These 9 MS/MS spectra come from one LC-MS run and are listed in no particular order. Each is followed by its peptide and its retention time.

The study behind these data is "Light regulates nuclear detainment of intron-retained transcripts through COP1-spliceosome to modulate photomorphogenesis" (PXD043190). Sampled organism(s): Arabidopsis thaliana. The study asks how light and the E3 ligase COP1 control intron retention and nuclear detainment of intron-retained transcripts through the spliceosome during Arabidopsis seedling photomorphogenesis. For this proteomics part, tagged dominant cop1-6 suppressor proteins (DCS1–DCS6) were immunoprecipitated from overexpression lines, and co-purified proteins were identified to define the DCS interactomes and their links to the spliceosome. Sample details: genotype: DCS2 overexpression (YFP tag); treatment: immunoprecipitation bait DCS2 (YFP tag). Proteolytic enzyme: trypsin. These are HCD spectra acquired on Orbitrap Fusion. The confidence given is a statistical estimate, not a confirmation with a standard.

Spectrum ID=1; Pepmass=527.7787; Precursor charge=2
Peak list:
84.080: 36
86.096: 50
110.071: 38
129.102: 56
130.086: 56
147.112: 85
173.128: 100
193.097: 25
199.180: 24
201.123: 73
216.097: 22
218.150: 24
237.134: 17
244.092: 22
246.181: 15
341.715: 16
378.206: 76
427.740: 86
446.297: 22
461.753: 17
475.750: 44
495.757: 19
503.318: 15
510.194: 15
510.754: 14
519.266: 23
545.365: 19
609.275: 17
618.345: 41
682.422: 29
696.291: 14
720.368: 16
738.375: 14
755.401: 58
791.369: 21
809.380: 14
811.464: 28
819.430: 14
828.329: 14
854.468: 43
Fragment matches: 84.08 K-NH3 immonium, 86.10 L/I immonium, 110.07 H immonium, 129.10 y1-H2O, 130.09 y1-NH3, 147.11 y1, 216.10 a2, 244.09 b2, 246.18 y2, 341.72 y6++, 446.30 y4, 461.75 y8-H2O++, 510.19 b4, 519.27 precursor-NH3++, 545.37 y5, 682.42 y6, 696.29 b6, 791.37 b7-H2O, 809.38 b7, 811.46 y7
Best candidate: NEEHVSLVK
P(correct): 99%
Also possible: none close
Eluted at 21.8 min

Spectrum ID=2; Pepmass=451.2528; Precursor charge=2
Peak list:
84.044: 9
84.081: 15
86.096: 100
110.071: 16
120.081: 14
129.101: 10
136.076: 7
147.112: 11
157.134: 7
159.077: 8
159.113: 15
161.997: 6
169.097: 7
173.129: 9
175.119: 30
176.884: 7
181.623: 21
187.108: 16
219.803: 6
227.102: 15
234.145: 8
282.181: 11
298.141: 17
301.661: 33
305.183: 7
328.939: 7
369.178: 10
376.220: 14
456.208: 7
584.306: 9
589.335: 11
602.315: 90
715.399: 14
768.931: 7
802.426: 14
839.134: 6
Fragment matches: 84.04 E-H2O immonium, 84.08 K-NH3 immonium, 86.10 L/I immonium, 129.10 y1-H2O, 147.11 y1, 159.08 internal AS, 159.11 a2, 169.10 b2-H2O, 187.11 b2, 227.10 internal PE, 234.15 y2, 282.18 b3-H2O, 298.14 internal PEA, 301.66 y6++, 305.18 y3, 369.18 internal PEAA, 376.22 y4, 456.21 internal PEAAS, 584.31 y6-H2O, 602.32 y6, 715.40 y7, 802.43 y8
Best candidate: VSLPEAASK
P(correct): 99%
Also possible: none close
Eluted at 32.8 min

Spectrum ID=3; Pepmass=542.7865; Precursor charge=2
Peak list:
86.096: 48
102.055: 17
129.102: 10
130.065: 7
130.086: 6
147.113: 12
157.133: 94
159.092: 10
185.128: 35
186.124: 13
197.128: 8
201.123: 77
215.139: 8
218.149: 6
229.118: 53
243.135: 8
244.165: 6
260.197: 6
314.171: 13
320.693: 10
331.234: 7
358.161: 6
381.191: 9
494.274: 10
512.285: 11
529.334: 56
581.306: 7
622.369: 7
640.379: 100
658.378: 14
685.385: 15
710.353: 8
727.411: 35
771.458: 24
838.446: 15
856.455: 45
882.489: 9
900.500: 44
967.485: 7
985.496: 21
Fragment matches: 86.10 L/I immonium, 102.06 E immonium, 129.10 y1-H2O, 130.09 y1-NH3, 147.11 y1, 159.09 W immonium, 201.12 a2, 229.12 b2, 260.20 y2, 320.69 y5++, 358.16 b3, 381.19 internal PPW, 494.27 internal PPWL, 640.38 y5, 727.41 y6, 838.45 y7-H2O, 856.46 y7, 967.49 y8-H2O, 985.50 y8
Best candidate: VEESPPWLK
P(correct): 99%
Also possible: none close
Probably co-isolated: AIELEPTLAK (2+, m/z 542.81): 185.13 b2, 218.15 y2, 314.17 b3, 331.23 y3, 529.33 y5, 658.38 y6, 771.46 y7, 900.50 y8
Eluted at 61.4 min

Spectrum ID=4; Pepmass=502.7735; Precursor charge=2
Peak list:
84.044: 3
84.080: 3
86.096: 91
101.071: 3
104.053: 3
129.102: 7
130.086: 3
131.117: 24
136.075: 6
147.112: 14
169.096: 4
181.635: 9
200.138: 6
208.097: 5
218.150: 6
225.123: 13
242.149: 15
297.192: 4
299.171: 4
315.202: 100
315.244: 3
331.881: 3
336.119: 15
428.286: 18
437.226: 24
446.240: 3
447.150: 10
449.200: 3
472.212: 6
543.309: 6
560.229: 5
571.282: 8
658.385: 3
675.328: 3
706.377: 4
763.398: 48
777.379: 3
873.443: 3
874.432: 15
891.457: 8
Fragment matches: 84.04 Q-NH3 immonium, 84.08 K-NH3 immonium, 86.10 L/I immonium, 101.07 Q immonium, 129.10 y1-H2O, 130.09 y1-NH3, 136.08 Y immonium, 147.11 y1, 169.10 internal PA, 200.14 y2-H2O, 218.15 y2, 225.12 b2-NH3, 242.15 b2, 297.19 y3-H2O, 299.17 b3, 315.20 y3, 336.12 internal GYD, 428.29 y4, 437.23 y8-H2O++, 449.20 internal GYDI, 543.31 y5, 560.23 b5-NH3, 706.38 y6, 763.40 y7, 873.44 y8-H2O, 874.43 y8-NH3, 891.46 y8
Best candidate: IQGYDIPAK
P(correct): 99%
Also possible: none close
Eluted at 41.6 min

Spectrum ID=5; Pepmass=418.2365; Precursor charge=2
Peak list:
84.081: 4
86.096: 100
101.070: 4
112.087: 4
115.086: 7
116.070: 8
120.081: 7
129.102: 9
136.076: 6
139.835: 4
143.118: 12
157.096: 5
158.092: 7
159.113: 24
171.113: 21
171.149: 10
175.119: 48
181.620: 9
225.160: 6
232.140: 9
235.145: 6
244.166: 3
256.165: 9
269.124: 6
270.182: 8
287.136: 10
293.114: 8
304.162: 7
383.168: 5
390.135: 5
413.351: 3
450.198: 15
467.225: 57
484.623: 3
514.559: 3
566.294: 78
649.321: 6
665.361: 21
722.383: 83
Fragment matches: 86.10 L/I immonium, 112.09 R-NH3 immonium, 129.10 internal GV-CO, 136.08 Y immonium, 143.12 a2, 157.10 internal GV, 158.09 y1-NH3, 171.11 b2, 175.12 y1, 256.17 internal GVV, 270.18 b3, 287.14 y2-NH3, 293.11 internal YE, 304.16 y2, 450.20 y3-NH3, 467.23 y3, 566.29 y4, 665.36 y5, 722.38 y6
Best candidate: LGVVYER
P(correct): 99%
Also possible: none close
Eluted at 35.5 min

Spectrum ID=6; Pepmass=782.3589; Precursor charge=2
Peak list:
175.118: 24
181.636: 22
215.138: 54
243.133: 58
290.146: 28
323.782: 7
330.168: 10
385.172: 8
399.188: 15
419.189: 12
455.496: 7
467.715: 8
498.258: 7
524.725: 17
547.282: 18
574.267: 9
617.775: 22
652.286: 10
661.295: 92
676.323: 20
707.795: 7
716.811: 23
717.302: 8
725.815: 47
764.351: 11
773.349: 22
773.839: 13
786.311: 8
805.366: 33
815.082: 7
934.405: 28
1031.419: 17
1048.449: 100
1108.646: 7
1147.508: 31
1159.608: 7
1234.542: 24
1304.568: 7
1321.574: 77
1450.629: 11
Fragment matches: 175.12 y1, 215.14 a2, 243.13 b2, 290.15 y2, 330.17 b3, 399.19 b4-H2O, 419.19 y3, 467.72 y7++, 498.26 b5-H2O, 524.73 y8++, 547.28 y4, 574.27 y9++, 617.78 y10++, 652.29 y11-H2O++, 661.30 y11++, 676.32 y5, 716.81 y12-H2O++, 717.30 y12-NH3++, 725.82 y12++, 773.35 precursor-H2O++, 773.84 precursor-NH3++, 805.37 y6, 934.41 y7, 1031.42 y8-NH3, 1048.45 y8, 1147.51 y9, 1234.54 y10, 1304.57 y11-NH3, 1321.57 y11, 1450.63 y12
Best candidate: IESSVNEEEKEDR
P(correct): 99%
Also possible: none close
Eluted at 18.3 min

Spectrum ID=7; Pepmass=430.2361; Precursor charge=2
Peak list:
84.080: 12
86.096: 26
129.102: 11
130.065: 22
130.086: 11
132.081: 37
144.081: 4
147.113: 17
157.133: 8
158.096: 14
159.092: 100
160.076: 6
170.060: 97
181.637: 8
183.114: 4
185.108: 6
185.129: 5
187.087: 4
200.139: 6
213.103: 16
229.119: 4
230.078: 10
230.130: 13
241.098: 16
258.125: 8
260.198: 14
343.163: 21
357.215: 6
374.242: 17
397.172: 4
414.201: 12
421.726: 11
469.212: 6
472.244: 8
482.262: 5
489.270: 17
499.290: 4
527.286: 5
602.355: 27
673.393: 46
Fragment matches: 84.08 K-NH3 immonium, 86.10 L/I immonium, 129.10 y1-H2O, 130.09 y1-NH3, 147.11 y1, 157.13 internal AL-CO, 159.09 W immonium, 185.13 internal AL, 229.12 internal LD, 230.08 internal DN, 230.13 a2, 258.13 b2, 260.20 y2, 343.16 internal LDN, 357.22 y3-NH3, 374.24 y3, 414.20 internal ALDN, 421.73 precursor-NH3++, 472.24 y4-NH3, 489.27 y4, 602.36 y5, 673.39 y6
Best candidate: WALDNLK
P(correct): 99%
Also possible: none close
Eluted at 62.5 min

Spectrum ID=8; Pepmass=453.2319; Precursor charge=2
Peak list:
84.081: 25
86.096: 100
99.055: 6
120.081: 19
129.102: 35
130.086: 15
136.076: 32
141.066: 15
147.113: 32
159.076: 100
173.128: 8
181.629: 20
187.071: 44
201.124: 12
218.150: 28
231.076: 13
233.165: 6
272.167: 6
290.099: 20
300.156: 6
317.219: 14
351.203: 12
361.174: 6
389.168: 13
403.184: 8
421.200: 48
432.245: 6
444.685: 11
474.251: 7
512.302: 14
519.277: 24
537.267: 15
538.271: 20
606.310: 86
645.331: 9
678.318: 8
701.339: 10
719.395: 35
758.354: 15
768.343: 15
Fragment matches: 84.08 K-NH3 immonium, 86.10 L/I immonium, 129.10 y1-H2O, 130.09 y1-NH3, 147.11 y1, 159.08 a2, 187.07 b2, 201.12 y2-NH3, 218.15 y2, 290.10 internal SSD, 300.16 b3, 317.22 y3, 389.17 internal SSDV, 403.18 internal LSSD, 432.25 y4, 519.28 y5, 606.31 y6, 719.40 y7
Best candidate: DALSSDVAK
P(correct): 99%
Also possible: none close
Eluted at 25.6 min

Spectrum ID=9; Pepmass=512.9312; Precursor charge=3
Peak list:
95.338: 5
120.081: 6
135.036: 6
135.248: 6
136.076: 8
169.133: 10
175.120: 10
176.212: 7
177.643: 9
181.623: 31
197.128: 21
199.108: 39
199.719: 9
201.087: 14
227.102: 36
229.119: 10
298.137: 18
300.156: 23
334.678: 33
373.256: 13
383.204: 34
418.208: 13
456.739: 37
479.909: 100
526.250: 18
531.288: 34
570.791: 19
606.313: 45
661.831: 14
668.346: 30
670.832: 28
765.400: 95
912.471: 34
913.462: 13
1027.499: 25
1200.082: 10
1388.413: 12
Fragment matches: 120.08 F immonium, 169.13 a2, 175.12 y1, 197.13 b2, 199.11 internal PE-CO, 201.09 internal EA, 227.10 internal PE, 229.12 internal LD, 300.16 internal ALD, 334.68 y5++, 383.20 y6++, 418.21 y3, 456.74 y7++, 479.91 y12+++, 526.25 internal PEALD, 531.29 y4, 570.79 y9++, 606.31 y10++, 661.83 y11-H2O++, 668.35 y5, 670.83 y11++, 765.40 y6, 912.47 y7, 1027.50 y8
Best candidate: VPEALDFPHLNER
P(correct): 99%
Also possible: none close
Eluted at 75.8 min